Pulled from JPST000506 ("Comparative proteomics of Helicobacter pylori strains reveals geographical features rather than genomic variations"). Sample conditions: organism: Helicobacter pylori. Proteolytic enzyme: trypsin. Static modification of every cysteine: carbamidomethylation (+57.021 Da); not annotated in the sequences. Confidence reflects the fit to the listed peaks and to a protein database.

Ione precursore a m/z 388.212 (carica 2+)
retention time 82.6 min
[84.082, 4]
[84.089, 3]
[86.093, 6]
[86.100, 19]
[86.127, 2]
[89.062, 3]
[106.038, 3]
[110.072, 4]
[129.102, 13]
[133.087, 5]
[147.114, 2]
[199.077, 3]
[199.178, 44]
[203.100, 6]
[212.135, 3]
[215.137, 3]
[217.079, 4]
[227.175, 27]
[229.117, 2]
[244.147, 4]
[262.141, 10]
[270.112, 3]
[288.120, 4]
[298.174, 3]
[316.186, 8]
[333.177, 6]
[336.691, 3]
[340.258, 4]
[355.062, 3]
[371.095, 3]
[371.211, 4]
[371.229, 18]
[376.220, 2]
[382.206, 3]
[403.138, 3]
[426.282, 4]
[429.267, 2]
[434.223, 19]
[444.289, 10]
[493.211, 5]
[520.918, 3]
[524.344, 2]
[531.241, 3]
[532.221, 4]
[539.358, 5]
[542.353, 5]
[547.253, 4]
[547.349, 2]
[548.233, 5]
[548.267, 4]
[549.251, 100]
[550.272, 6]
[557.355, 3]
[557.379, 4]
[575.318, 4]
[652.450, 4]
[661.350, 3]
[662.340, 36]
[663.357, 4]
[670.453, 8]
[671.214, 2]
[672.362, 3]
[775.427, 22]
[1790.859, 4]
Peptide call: LIDTADK (0.99)
Molecular formula: C33H58N8O13; Share of listed intensity explained: 52%; Backbone bonds with an ion: 6 of 6; Taxon: Helicobacter pylori; Measured neutral mass: 774.409 Da; Residues whose order the peaks leave open: none
Assigned peaks:
147.114,y1 +K
262.141,y2 +D
333.177,y3 +A
434.223,y4 +T
549.251,y5 +D
662.340,y6 +I
227.175,b2 +LI
129.102,y1-H2O
531.241,y5-H2O
532.221,y5-NH3
199.178,a2
229.117,int ID
288.120,int DTA
84.082,imm K-NH3